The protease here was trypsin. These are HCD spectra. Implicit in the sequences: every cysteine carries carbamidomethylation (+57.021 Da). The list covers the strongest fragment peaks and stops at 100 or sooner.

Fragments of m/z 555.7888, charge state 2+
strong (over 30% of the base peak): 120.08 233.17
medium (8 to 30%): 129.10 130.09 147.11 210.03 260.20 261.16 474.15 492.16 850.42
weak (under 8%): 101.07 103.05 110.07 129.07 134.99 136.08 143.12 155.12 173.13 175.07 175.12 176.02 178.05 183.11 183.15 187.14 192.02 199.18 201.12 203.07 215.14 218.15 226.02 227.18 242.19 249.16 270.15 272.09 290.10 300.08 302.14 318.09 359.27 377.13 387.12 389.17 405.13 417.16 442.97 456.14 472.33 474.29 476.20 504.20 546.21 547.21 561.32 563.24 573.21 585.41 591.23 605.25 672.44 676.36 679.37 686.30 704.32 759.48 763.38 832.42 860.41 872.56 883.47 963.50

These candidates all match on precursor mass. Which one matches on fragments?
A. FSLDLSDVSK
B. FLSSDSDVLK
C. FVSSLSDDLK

B, peptide FLSSDSDVLK.

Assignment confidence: 99%
Fragment ions:
mz,ion
120.08,Imm-F
129.10,y1-H2O
130.09,y1-NH3
147.11,y1
173.13,int(LS-CO)
175.07,int(SS)
183.11,int(LS-H2O)
201.12,int(LS)
203.07,int(SD)
233.17,a2
242.19,y2-H2O
260.20,y2
261.16,b2
272.09,int(SSD-H2O)
290.10,int(SSD)
300.08,int(DSD-H2O)
302.14,int(SDV)
318.09,int(DSD)
359.27,y3
377.13,int(SSDS)
405.13,int(SDSD)
417.16,int(DSDV)
474.29,y4
561.32,y5
676.36,y6
763.38,y7
850.42,y8
963.50,y9